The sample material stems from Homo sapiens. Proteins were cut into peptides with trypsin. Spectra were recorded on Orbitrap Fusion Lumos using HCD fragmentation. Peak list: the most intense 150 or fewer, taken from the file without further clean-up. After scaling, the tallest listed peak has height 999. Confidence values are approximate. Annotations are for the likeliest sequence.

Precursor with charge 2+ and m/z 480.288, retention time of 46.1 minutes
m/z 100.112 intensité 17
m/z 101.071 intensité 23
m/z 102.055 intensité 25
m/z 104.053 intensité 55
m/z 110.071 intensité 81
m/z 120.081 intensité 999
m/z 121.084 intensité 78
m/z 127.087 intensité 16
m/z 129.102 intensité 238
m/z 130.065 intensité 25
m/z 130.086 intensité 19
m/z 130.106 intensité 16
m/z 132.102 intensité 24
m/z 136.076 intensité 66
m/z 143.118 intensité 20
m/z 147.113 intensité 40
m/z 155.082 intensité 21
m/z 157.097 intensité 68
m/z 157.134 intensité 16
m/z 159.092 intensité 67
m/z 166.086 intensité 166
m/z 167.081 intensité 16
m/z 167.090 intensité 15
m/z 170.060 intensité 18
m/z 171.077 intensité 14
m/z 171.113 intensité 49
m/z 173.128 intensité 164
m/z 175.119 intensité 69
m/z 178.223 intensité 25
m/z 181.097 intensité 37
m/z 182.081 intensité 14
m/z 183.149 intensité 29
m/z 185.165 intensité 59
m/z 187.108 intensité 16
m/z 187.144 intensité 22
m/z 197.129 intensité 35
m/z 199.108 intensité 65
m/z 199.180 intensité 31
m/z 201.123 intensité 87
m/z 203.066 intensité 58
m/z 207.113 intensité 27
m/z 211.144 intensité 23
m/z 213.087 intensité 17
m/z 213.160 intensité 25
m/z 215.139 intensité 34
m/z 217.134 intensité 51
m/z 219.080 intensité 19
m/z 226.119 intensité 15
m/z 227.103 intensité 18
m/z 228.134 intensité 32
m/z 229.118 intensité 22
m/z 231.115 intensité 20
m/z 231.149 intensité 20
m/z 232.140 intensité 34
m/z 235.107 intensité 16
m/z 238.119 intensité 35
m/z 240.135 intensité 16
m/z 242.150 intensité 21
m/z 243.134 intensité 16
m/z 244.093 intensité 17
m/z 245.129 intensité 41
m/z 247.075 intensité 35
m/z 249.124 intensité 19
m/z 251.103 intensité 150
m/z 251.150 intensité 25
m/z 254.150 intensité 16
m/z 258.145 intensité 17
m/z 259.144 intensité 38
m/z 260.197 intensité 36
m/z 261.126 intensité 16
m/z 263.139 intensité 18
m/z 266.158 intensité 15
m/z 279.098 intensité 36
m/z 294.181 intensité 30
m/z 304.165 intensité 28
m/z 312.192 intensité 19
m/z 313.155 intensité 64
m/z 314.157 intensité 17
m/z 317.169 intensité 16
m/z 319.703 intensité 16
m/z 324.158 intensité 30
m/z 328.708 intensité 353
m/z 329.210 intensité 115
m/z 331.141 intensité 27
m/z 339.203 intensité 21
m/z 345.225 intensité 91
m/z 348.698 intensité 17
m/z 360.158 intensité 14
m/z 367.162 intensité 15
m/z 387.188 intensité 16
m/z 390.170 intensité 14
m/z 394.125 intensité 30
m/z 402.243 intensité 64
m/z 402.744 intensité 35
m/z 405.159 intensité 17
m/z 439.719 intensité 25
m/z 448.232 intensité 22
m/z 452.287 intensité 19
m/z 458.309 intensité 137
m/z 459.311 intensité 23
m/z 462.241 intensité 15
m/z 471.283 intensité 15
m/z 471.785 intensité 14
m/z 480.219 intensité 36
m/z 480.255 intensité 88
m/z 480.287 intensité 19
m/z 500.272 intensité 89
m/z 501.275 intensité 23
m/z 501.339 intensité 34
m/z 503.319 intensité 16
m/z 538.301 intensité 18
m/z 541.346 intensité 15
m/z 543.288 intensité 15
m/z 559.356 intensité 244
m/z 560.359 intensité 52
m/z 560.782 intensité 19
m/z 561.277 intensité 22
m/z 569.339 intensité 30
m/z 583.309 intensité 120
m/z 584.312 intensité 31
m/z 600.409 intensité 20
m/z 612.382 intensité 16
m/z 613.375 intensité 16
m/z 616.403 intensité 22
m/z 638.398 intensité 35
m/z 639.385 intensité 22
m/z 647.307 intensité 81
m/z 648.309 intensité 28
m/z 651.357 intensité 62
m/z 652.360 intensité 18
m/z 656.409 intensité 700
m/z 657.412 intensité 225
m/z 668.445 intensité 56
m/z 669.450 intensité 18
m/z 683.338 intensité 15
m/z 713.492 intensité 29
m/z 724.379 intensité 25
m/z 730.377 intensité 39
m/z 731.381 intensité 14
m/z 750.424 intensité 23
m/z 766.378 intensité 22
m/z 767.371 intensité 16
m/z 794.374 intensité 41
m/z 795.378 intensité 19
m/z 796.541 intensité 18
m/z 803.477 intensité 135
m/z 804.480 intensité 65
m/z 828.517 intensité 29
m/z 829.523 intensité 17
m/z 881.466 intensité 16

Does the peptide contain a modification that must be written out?
The answer is no.

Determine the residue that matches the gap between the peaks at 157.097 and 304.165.
Gap of 147.068 observed, consistent with residue mass 147.068 for phenylalanine (F).

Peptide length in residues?
Length: 9 residues.

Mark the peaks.
120.081 [imm(F)], 121.084 [imm(F) 13C], 129.102 [a2], 130.106 [a2 13C], 143.118 [internal-IG-28], 157.097 [b2], 171.113 [internal-IG], 175.119 [y1], 181.097 [internal-PT-18], 187.144 [internal-TL-28], 197.129 [internal-TL-18], 199.108 [internal-PT], 215.139 [internal-TL], 217.134 [internal-FP-28], 232.140 [y2], 245.129 [internal-FP], 294.181 [internal-PTL-18], 304.165 [b3], 312.192 [internal-PTL], 319.703 [y6-18^2], 328.708 [y6^2], 329.210 [y6^2 13C], 345.225 [y3], 402.243 [y7^2], 402.744 [y7^2 13C], 458.309 [y4], 459.311 [y4 13C], 471.283 [prec-18^2], 471.785 [prec-18^2 13C], 480.287 [prec^2], 541.346 [y5-18], 559.356 [y5], 560.359 [y5 13C], 638.398 [y6-18], 639.385 [y6-17], 656.409 [y6], 657.412 [y6 13C], 803.477 [y7], 804.480 [y7 13C]

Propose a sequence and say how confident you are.
GVFPTLIGR
Match confidence: 0.99